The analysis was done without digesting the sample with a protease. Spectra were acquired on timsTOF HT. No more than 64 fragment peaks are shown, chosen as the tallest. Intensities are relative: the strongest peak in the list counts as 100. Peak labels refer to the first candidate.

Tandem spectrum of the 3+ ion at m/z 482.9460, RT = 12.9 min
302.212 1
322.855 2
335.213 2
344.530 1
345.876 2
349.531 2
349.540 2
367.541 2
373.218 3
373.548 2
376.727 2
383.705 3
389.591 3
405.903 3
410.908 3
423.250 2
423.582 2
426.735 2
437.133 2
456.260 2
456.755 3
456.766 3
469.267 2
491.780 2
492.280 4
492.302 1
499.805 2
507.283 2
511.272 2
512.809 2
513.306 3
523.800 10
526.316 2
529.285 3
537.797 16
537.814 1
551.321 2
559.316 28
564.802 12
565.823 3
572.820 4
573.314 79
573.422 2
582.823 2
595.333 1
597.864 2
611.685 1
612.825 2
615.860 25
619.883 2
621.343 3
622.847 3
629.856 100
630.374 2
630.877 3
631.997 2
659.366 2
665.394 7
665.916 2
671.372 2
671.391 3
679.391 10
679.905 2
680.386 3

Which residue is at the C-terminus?
Residue: alanine (A).

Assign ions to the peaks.
302.212 is y3; 511.272 is y10^2; 335.213 is b5^2; 456.260 is b8^2; 537.797 is b9^2; 573.314 is b10^2; 629.856 is b11^2; 679.391 is b12^2; 529.285 is b9-NH3^2; 564.802 is b10-NH3^2; 621.343 is b11-NH3^2

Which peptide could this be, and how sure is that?
RLRKDGGQYALVA
P(correct): 0.99
Also possible: n/a